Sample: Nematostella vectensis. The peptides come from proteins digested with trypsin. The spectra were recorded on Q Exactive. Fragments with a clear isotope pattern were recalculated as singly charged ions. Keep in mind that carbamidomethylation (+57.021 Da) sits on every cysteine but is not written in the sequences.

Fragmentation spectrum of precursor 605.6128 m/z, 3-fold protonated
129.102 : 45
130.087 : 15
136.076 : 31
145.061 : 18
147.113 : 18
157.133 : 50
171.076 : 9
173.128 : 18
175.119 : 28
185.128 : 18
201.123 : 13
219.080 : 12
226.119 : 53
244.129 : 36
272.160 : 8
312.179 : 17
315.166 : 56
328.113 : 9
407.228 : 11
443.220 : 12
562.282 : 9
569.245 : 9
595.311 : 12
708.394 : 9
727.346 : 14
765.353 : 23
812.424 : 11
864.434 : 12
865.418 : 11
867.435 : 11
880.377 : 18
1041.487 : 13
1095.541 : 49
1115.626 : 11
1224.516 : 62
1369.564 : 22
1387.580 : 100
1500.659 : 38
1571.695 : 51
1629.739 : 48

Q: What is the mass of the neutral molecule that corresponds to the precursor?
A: Multiplying (m/z − 1.00728) by 3 gives a neutral mass of 1813.817 Da.

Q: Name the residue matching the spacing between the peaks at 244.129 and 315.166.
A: The gap equals 71.037 and corresponds to alanine (A), which has a residue mass of 71.037.

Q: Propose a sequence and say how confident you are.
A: [Carbamyl]-TVAIYSEQDANHMHR (0.90)

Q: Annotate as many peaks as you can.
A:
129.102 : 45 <unknown>
130.087 : 15 <unknown>
136.076 : 31 <imm Y>
145.061 : 18 <b1>
147.113 : 18 <unknown>
157.133 : 50 <internal-AI-CO>
171.076 : 9 <unknown>
173.128 : 18 <unknown>
175.119 : 28 <y1>
185.128 : 18 <internal-AI>
201.123 : 13 <unknown>
219.080 : 12 <unknown>
226.119 : 53 <b2-H2O>
244.129 : 36 <b2>
272.160 : 8 <unknown>
312.179 : 17 <y2>
315.166 : 56 <b3>
328.113 : 9 <unknown>
407.228 : 11 <unknown>
443.220 : 12 <y3>
562.282 : 9 <unknown>
569.245 : 9 <y9²⁺>
595.311 : 12 <unknown>
708.394 : 9 <unknown>
727.346 : 14 <unknown>
765.353 : 23 <y6>
812.424 : 11 <unknown>
864.434 : 12 <unknown>
865.418 : 11 <unknown>
867.435 : 11 <unknown>
880.377 : 18 <y7>
1041.487 : 13 <unknown>
1095.541 : 49 <unknown>
1115.626 : 11 <unknown>
1224.516 : 62 <y10>
1369.564 : 22 <y11-H2O>
1387.580 : 100 <y11>
1500.659 : 38 <y12>
1571.695 : 51 <y13>
1629.739 : 48 <unknown>

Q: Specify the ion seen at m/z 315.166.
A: m/z 315.166 is assigned as b3, that is, the first 3 residues (TVA), charge 1+.